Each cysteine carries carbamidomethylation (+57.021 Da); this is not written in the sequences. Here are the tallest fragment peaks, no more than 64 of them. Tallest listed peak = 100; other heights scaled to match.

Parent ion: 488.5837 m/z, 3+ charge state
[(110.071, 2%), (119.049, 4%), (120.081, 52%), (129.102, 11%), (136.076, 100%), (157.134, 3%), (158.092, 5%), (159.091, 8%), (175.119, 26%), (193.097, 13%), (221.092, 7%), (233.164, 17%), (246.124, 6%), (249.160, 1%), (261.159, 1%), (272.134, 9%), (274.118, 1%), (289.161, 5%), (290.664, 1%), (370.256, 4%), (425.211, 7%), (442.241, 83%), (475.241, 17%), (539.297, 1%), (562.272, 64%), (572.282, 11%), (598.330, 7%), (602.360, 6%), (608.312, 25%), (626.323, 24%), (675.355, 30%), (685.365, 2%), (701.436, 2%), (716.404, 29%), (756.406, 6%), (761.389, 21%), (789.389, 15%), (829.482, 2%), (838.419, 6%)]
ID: RLGDPSYLSWNR
P(correct): 0.99
Modifications: none | Molecular formula: C65H98N20O19 | Error: -1.7 ppm | Matched intensity: 72% | Cleavages seen: 8 of 11 | Protein's organism: Arabidopsis thaliana | Measured neutral mass: 1462.729 Da | Residues whose order the peaks leave open: R1-D4
Fragment ions:
  136.076 Y immonium
  442.241 b4
  562.272 y4
  675.355 y5
  175.119 y1
  608.312 b6-H2O
  626.323 b6
  761.389 a7
  475.241 y3
  789.389 b7
  272.134 y2-NH3
  159.091 W immonium
  425.211 b4-NH3
  598.330 a6
  246.124 int(SW-CO)
  838.419 y6
  158.092 y1-NH3
  289.161 y2
  274.118 int(SW)
  539.297 b5

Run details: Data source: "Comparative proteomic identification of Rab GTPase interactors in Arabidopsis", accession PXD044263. Sample source (organism): Arabidopsis thaliana. The sample: strain: Col-0; material: roots; treatment: naphthyl acetic acid; dose: 5 µM; time: 3 days after treatment (17 days growth); medium: 0.3x Murashige and Skoog, 1% sucrose, liquid; extract: anti-GFP co-immunoprecipitation of crosslinked microsomes. enzyme=trypsin. The mass spectrometer used for acquisition was Q Exactive.